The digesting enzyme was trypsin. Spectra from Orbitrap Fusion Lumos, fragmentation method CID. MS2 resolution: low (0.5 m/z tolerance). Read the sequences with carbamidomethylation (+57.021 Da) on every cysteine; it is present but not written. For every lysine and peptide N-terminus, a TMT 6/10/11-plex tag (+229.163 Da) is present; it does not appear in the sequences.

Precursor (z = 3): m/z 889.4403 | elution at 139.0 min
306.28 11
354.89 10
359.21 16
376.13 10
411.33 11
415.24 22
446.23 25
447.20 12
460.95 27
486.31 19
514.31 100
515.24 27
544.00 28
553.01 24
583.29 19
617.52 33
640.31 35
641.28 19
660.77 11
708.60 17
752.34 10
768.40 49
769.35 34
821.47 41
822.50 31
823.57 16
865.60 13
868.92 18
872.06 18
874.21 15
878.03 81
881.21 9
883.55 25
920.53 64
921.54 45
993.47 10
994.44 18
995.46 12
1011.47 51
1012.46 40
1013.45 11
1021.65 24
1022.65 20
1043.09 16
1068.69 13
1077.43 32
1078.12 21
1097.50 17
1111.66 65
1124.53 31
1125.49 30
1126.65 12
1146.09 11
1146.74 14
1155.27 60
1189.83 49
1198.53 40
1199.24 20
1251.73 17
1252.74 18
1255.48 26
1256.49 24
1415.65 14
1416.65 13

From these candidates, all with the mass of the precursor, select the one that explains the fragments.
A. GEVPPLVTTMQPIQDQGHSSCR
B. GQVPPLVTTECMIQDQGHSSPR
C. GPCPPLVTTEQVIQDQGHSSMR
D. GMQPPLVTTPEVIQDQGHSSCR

Candidate B.

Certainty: confident
Assignments: 359.21 (y3), 446.23 (y4), 583.29 (y5), 640.31 (y6), 768.40 (y7), 1011.47 (y9), 1124.53 (y10), 1255.48 (y11), 1415.65 (y12), 708.60 (y12^2), 874.21 (y15^2), 1077.43 (y19^2), 415.24 (b2), 514.31 (b3), 354.89 (b5^2), 821.47 (b6), 920.53 (b7), 460.95 (b7^2), 1021.65 (b8), 1251.73 (b10), 1198.53 (b20^2), 993.47 (y9-18), 994.44 (y9-17), 486.31 (a3), 515.24 (b3 iso1), 641.28 (y6 iso1), 921.54 (b7 iso1), 995.46 (y9-17 iso1), 1012.46 (y9 iso1), 1256.49 (y11 iso1), 1416.65 (y12 iso1)